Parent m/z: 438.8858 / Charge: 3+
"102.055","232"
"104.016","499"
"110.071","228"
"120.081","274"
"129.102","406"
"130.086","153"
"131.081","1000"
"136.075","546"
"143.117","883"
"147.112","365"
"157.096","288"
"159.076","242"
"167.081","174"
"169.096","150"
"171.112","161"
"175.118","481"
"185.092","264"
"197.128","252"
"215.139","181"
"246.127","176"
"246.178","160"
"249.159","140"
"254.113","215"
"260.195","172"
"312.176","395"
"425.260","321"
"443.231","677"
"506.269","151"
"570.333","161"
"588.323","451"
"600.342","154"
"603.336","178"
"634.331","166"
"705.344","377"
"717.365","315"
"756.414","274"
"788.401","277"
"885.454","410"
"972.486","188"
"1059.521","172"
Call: SAPSSPAEYIHR 0.99
Mods: none
Chemical formula: C57H87N17O19
Intensity explained: 55%
Protein match: ATP-dependent DNA helicase DDX31 (Ddx31, Q6NZQ2)
Taxon: Mus musculus
Neutral mass: 1313.636 Da
Residues the ladder does not order: S1-A2
Annotated peaks: 102.06 = imm E, 110.07 = imm H, 131.08 = a2+, 136.08 = imm Y, 157.10 = internal-PS-CO, 159.08 = b2+, 167.08 = internal-PS-H2O, 169.10 = internal-AP, 175.12 = y1+, 185.09 = internal-PS, 312.18 = y2+, 425.26 = y3+, 443.23 = y7++, 588.32 = y4+, 717.37 = y5+, 788.40 = y6+, 885.45 = y7+, 972.49 = y8+, 1059.52 = y9+

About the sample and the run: Sample species: Mus musculus. Experimental condition: strain: Pkd1 flox/flox; Pax8rtTA; TetOCre; material: primary kidney cell culture; extract: anti-Anks3 immunoprecipitate, 75 kDa gel band. The protease used was trypsin. MS/MS acquired on Q Exactive Plus.